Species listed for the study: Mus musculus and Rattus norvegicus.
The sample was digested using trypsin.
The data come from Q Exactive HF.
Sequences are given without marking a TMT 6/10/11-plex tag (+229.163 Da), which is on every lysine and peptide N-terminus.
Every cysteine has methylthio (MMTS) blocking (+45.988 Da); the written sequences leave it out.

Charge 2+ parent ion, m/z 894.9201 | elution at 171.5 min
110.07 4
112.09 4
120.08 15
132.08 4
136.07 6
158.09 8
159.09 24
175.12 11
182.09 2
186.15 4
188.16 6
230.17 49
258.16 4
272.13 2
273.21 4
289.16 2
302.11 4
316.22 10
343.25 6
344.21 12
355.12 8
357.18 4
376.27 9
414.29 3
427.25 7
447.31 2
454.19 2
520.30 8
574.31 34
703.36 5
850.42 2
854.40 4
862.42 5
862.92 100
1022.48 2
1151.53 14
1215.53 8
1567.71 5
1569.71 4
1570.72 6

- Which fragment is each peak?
  y1: 175.12
y3: 289.16
y5: 574.31
y8: 1022.48
y9: 1151.53
b1: 344.21
b7: 1215.53
y1-NH3: 158.09
y3-NH3: 272.13
b2-CH4SO: 427.25
b4-CH4SO: 703.36
a1: 316.22
parent-CH4SO++: 862.92
R-NH3 immonium: 112.09
F immonium: 120.08
W immonium: 159.09
intact tag: 230.17

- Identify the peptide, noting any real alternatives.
  NM(+15.99)FEFWDWVGGR
Probability correct: 0.99
Runners-up: none